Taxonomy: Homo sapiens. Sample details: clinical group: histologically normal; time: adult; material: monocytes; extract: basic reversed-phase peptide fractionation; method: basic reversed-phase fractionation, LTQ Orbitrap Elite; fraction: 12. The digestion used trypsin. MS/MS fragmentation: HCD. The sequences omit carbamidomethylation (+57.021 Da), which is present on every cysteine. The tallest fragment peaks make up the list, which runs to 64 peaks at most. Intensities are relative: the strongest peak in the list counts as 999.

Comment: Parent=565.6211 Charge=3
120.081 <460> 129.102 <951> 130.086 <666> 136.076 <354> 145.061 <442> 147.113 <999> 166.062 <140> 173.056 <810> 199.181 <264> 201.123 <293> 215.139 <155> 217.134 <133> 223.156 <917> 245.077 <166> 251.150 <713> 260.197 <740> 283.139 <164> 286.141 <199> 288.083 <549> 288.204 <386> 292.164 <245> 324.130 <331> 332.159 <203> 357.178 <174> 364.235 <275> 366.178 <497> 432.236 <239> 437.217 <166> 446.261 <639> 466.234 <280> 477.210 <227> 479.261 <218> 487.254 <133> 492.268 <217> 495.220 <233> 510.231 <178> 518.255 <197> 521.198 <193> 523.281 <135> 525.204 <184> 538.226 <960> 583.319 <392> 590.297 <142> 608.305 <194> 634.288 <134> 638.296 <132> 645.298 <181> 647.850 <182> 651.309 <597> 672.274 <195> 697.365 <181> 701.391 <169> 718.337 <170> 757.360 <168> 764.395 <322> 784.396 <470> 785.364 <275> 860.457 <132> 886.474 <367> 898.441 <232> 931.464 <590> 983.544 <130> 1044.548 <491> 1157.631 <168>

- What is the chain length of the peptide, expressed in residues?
  The peptide has 14 residues.

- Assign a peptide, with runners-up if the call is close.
  (+43.01)-EDLHILFSNHGEIK, probability 99%

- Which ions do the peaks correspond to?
  147.113 -> y1, 260.197 -> y2, 446.261 -> y4, 583.319 -> y5, 292.164 -> y5 2+, 697.365 -> y6, 784.396 -> y7, 931.464 -> y8, 466.234 -> y8 2+, 1044.548 -> y9, 1157.631 -> y10, 647.850 -> y11 2+, 432.236 -> y11 3+, 173.056 -> b1, 288.083 -> b2, 538.226 -> b4, 651.309 -> b5, 764.395 -> b6, 718.337 -> b12 2+, 129.102 -> y1-H2O, 130.086 -> y1-NH3, 645.298 -> b11-NH3 2+, 145.061 -> a1, 510.231 -> a4, 223.156 -> internal LH-CO, 251.150 -> internal LH, 324.130 -> internal HGE, 364.235 -> internal LHI, 366.178 -> internal DLH, 437.217 -> internal HGEI, 479.261 -> internal DLHI, 120.081 -> imm(F)